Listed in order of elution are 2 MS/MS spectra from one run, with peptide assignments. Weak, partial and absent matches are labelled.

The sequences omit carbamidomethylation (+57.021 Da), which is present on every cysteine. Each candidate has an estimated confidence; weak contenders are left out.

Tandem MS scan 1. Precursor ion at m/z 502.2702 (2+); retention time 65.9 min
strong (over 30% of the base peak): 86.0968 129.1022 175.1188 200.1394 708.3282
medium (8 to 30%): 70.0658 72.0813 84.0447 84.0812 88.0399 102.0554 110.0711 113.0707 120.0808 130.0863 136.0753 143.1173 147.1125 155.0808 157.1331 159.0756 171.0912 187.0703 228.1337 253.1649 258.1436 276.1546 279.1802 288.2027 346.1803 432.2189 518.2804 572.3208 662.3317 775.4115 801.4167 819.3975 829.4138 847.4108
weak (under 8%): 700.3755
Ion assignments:
86.0968	imm L/I
175.1188	y1
708.3282	y5
120.0808	imm F
102.0554	imm E
84.0447	imm E-H2O
572.3208	b4
432.2189	y3
847.4108	y6-NH3
279.1802	b2-NH3
829.4138	b6
700.3755	b5
Top candidate: (+26)-LRFEQER, medium

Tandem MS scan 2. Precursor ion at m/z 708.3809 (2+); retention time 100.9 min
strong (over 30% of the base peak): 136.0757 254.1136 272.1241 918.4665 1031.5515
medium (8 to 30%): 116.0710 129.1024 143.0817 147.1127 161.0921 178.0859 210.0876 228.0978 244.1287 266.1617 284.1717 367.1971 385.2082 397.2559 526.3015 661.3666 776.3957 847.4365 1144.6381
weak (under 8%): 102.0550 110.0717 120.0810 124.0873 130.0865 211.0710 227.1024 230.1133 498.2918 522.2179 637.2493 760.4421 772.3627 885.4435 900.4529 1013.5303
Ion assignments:
272.1241	b2
1031.5515	y9
918.4665	y8
254.1136	b2-H2O
136.0757	imm Y
847.4365	y7
385.2082	b3
1144.6381	y10
284.1717	y2
367.1971	b3-H2O
776.3957	y6
147.1127	y1
143.0817	int. AA
129.1024	y1-H2O
244.1287	a2
116.0710	a1
266.1617	y2-H2O
526.3015	y4
397.2559	y3
130.0865	y1-NH3
498.2918	b4
110.0717	imm H
102.0550	imm E
230.1133	int. AAS
900.4529	y8-H2O
Top candidate: (ac)-TQILAASYELHK, fairly high

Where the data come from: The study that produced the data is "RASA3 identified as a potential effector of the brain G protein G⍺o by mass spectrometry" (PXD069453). Sampled organism(s): Mus musculus. Experimental condition: material: whole brain lysate immunoprecipitate; treatment: control IgG IP; extract: gel plug in-gel tryptic digest. Cleavage enzyme: trypsin. Spectra were acquired by HCD fragmentation; the instrument was Q Exactive Plus.